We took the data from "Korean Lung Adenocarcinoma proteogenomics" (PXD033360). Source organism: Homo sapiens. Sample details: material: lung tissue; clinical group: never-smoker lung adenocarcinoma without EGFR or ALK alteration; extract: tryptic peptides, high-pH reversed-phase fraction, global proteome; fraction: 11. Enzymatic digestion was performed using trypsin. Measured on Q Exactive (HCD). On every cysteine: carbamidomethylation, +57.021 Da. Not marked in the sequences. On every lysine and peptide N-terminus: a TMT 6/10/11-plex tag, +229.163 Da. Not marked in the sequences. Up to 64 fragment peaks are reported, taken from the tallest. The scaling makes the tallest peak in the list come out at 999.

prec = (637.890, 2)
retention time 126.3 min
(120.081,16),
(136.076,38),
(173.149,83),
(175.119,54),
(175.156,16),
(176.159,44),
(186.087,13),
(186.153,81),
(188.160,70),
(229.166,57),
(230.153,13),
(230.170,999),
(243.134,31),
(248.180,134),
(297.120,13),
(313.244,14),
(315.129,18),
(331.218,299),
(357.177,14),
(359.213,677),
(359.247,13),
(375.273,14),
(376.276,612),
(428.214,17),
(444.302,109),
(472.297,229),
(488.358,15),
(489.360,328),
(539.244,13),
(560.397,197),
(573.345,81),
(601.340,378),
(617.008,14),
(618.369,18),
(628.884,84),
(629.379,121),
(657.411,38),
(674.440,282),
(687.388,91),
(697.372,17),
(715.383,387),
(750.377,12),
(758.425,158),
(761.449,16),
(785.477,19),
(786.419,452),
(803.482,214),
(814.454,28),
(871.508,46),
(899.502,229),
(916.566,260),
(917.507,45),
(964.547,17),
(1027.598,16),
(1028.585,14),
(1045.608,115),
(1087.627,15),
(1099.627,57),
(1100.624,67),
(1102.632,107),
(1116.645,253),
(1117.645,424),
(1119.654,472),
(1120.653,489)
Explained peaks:
* 376.28 = y1+
* 489.36 = y2+
* 560.40 = y3+
* 674.44 = y4+
* 803.48 = y5+
* 916.57 = y6+
* 359.21 = b1+
* 472.30 = b2+
* 601.34 = b3+
* 715.38 = b4+
* 786.42 = b5+
* 899.50 = b6+
* 359.25 = y1-NH3+
* 657.41 = y4-NH3+
* 785.48 = y5-H2O+
* 697.37 = b4-H2O+
* 331.22 = a1+
* 444.30 = a2+
* 573.35 = a3+
* 687.39 = a4+
* 758.43 = a5+
* 871.51 = a6+
* 628.88 = parent-H2O++
* 629.38 = parent-NH3++
* 186.09 = internal NA
* 243.13 = internal LE
* 297.12 = internal ENA-H2O
* 315.13 = internal ENA
* 357.18 = internal LEN
* 428.21 = internal LENA
* 230.17 = tag ion
Proposed sequence: ELENALK, very strong
Modifications: only the fixed ones; Share of listed intensity explained: 69%; Cleavages seen: 6 of 6; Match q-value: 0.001